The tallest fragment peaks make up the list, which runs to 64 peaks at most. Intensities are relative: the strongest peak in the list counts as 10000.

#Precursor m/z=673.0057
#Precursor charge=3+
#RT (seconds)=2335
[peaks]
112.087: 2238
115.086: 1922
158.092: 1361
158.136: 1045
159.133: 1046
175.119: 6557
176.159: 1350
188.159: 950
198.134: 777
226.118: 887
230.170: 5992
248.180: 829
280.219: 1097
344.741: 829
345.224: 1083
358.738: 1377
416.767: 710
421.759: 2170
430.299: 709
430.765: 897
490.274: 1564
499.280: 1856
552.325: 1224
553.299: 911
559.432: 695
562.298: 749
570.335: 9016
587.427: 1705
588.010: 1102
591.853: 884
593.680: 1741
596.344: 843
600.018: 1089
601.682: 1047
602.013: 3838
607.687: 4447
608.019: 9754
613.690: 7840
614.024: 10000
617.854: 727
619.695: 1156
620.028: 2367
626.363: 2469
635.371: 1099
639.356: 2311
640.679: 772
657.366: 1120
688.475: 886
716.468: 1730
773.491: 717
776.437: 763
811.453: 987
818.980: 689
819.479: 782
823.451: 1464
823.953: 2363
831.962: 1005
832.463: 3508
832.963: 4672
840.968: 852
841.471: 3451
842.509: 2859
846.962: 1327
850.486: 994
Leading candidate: (tmt)-K(tmt)EGS(ph)PSRS(ph)PQGLR
Conf.: good, 95%
Modifications: a TMT 6/10/11-plex tag on the N-terminus, a TMT 6/10/11-plex tag on K1, phosphorylation on S4 and phosphorylation on S8; Elemental formula: C73[13C]8H141N23[15N]2O30P2; Precursor mass error: -0.4 ppm; Explained intensity: 32%; Bonds covered: 6 of 12; Source protein: Ankyrin repeat domain-containing protein SOWAHB (SOWAHB, A6NEL2); Neutral mass: 2015.995 Da; Residues the ladder does not order: S4-S8, P9-Q10, G11-L12
Identified fragments:
112.09 → R-NH3 immonium
158.09 → y1-NH3
175.12 → y1
230.17 → intact tag
345.22 → y3
358.74 → b2^2+
421.76 → b4-H3PO4^2+
490.27 → y9-H3PO4^2+
559.43 → a1
570.34 → y5
587.43 → b1
591.85 → b7-H3PO4^2+
639.36 → y6-H3PO4
688.48 → a2
716.47 → b2
773.49 → b3
842.51 → b4-H3PO4

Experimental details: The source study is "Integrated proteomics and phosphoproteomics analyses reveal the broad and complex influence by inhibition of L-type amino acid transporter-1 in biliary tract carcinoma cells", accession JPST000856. The sample was taken from Homo sapiens. Recorded for this sample: strain: KKU-213; material: biliary tract cancer cells; extract: IMAC phosphopeptide enrichment. The peptides come from proteins digested with trypsin. Instrument used: Q Exactive.